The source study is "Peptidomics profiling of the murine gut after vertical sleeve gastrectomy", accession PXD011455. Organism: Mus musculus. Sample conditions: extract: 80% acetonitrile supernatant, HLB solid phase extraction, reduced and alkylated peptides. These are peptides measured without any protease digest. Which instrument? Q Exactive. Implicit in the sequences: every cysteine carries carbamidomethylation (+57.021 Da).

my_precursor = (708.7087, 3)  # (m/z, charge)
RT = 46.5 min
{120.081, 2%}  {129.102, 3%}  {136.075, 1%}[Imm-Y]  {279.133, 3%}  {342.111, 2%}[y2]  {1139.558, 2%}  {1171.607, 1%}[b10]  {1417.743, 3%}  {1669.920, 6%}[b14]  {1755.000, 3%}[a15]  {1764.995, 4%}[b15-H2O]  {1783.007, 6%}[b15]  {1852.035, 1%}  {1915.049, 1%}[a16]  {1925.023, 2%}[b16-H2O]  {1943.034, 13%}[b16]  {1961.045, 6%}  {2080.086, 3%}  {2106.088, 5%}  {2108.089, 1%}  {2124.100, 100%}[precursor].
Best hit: TTAEREIVRDIKEKLCY (confidence 90%)
Modifications: only the fixed ones
Elemental formula: C91H154N26O30S
Calculated mass: 2123.1045 Da
Backbone bonds with an ion: 4 of 16
Residues the ladder does not order: T1-D10, I11-K14